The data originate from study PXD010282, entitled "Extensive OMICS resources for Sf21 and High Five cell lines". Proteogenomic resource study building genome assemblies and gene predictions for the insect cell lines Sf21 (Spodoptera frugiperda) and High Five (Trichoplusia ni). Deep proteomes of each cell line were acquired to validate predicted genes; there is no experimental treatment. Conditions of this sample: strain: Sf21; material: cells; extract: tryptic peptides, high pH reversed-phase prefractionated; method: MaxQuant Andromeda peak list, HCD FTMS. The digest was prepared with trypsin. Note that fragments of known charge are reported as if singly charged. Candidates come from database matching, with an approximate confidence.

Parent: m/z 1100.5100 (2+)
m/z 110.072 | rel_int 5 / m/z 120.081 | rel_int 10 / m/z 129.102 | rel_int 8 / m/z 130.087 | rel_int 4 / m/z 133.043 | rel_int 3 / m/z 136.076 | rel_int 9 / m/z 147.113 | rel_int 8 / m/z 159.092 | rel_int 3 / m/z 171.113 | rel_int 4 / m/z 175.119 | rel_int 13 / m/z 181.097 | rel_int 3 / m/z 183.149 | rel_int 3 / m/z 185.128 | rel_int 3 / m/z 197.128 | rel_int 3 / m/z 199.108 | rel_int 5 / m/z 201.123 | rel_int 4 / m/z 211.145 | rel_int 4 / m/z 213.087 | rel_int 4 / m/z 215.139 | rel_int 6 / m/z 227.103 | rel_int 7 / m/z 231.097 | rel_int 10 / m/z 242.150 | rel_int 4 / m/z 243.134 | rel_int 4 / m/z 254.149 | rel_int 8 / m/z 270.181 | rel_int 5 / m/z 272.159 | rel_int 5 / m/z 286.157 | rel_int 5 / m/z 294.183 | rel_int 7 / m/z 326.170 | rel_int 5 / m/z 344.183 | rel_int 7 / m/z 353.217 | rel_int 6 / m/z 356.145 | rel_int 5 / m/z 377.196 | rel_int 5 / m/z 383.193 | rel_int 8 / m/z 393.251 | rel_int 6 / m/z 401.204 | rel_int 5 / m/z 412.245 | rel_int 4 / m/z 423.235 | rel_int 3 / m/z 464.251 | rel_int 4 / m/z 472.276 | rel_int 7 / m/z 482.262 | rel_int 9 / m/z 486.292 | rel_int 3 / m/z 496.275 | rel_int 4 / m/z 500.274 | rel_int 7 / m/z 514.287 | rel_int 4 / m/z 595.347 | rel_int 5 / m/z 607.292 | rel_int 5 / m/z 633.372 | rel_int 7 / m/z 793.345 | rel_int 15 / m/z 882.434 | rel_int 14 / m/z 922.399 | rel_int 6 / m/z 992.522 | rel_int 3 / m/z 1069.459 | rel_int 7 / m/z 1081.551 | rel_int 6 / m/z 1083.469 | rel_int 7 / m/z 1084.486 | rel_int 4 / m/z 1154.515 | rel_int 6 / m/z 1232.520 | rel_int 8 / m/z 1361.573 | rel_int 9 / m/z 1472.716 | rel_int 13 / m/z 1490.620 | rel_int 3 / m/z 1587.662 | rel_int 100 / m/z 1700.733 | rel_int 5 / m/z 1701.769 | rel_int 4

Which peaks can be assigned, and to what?
* 1587.662 = y13
* 793.345 = y7
* 175.119 = y1
* 231.097 = TE internal
* 120.081 = F immonium
* 136.076 = Y immonium
* 482.262 = b5-H2O
* 1361.573 = y11
* 254.149 = GLT-H2O internal
* 1232.520 = y10
* 129.102 = a2
* 227.103 = PE internal
* 1069.459 = y9
* 500.274 = b5
* 472.276 = a5
* 344.183 = LTE internal
* 215.139 = LT internal
* 353.217 = b4-H2O
* 922.399 = y8
* 326.170 = LTE-H2O internal
* 607.292 = y5
* 377.196 = y3
* 595.347 = b6-H2O
* 270.181 = b3
* 1700.733 = y14
* 356.145 = PEE internal
* 199.108 = PE-CO internal
* 401.204 = GLTE internal
* 272.159 = GLT internal
* 213.087 = TE-H2O internal
* 171.113 = GL internal
* 243.134 = EL internal
* 211.145 = LP internal
* 1490.620 = y12
* 183.149 = LP-CO internal
* 197.128 = LT-H2O internal

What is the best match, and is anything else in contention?
VGLTELPEEYFEGETEAMR
How sure: confident, 99%